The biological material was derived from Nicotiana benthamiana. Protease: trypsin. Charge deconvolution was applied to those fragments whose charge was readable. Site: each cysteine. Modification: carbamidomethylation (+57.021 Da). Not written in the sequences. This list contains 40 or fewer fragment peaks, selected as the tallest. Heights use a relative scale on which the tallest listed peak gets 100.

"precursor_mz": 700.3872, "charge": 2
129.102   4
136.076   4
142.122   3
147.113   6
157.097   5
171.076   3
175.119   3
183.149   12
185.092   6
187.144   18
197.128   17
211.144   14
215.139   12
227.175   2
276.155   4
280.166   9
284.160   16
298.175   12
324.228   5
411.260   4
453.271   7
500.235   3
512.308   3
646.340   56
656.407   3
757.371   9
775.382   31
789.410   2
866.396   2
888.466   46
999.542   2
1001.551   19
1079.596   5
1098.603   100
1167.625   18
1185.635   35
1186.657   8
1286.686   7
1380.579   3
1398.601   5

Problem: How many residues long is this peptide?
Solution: Length: 13 residues.

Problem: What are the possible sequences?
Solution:
#1 ITSPLLEPSSVEK | very strong

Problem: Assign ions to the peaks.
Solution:
129.102	y1-H2O
147.113	y1
157.097	internal SP-CO
183.149	internal PL-CO
185.092	internal SP
187.144	a2
197.128	b2-H2O
211.144	internal PL
215.139	b2
227.175	internal LL
276.155	y2
280.166	internal SPL-H2O
284.160	b3-H2O
298.175	internal SPL
324.228	internal PLL
411.260	internal SPLL
453.271	internal PLLE
500.235	internal PSSVE
512.308	b5
646.340	y6
757.371	y7-H2O
775.382	y7
888.466	y8
1001.551	y9
1098.603	y10
1167.625	y11-H2O
1185.635	y11
1286.686	y12

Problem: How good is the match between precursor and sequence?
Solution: From the calculated m/z, 700.3876, an error of -0.5 ppm follows.

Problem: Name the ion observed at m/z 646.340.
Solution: m/z 646.340 is y6: the last 6 residues (PSSVEK), charge 1+.

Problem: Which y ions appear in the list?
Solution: y1, y2, y6, y7, y8, y9, y10, y11 and y12.